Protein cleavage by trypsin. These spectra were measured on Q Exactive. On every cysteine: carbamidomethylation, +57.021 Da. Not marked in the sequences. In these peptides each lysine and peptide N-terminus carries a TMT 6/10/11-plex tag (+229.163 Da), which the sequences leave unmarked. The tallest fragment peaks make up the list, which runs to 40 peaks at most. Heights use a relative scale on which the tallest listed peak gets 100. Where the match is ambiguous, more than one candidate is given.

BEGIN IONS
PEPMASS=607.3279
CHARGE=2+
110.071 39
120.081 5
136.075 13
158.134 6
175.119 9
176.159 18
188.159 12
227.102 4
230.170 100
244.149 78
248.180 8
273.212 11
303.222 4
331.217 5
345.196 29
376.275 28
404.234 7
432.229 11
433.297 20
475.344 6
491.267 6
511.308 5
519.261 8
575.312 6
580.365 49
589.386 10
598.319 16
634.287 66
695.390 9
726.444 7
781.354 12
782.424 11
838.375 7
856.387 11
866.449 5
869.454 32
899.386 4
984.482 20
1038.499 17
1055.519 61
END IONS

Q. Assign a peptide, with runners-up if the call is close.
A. DSSDFGK
Estimated confidence: 0.99
Also possible: n/a

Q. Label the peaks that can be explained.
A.
cleaved tag: 230.170
b4: 634.287
y3: 580.365
y6: 869.454
b1: 345.196
y1: 376.275
y2: 433.297
parent-H2O(2+): 598.319
b5: 781.354
b2: 432.229
y5: 782.424
y4: 695.390
b3: 519.261
b6: 838.375
a2: 404.234
a3: 491.267
F immonium: 120.081

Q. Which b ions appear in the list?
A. b1, b2, b3, b4, b5 and b6.

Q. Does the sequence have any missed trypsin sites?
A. Zero missed sites.